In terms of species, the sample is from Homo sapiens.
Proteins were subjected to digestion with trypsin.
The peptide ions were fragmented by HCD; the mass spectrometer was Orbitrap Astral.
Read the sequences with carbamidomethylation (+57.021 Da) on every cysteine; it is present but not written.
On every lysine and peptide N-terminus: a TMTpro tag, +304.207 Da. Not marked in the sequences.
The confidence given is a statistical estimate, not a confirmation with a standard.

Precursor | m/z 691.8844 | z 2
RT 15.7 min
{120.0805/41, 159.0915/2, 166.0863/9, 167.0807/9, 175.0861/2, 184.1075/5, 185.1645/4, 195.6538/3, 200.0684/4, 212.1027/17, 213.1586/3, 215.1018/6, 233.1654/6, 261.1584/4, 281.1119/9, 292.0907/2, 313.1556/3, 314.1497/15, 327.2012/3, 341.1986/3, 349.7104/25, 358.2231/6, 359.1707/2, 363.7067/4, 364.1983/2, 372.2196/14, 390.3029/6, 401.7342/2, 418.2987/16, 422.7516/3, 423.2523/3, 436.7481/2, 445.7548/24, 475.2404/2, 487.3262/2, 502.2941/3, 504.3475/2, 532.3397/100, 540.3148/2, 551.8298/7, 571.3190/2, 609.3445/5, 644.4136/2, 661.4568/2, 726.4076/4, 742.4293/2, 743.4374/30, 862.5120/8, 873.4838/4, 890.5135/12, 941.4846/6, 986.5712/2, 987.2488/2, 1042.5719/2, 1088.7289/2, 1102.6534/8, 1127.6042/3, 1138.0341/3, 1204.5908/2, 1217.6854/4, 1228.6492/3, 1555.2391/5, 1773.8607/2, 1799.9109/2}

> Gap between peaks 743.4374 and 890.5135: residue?
A residue mass of 147.0684, that of phenylalanine (F), matches the observed gap of 147.0761.

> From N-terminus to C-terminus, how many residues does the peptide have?
9 amino acid residues.

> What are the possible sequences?
LNPNFLVDF [99%]

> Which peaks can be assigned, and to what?
166.09  y1
281.11  y2
418.30  b1
532.34  b2
743.44  b4
890.51  b5
1102.65  b7
1217.69  b8
726.41  b4-NH3
873.48  b5-NH3
986.57  b6-NH3
390.30  a1
504.35  a2
862.51  a5
184.11  int. NP-CO
185.16  int. LV-CO
212.10  int. NP
213.16  int. LV
215.10  int. VD
233.17  int. FL-CO
261.16  int. FL
359.17  int. PNF
120.08  Imm-F

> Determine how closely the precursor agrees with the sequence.
The m/z calculates to 691.8856, so the error is -1.7 ppm.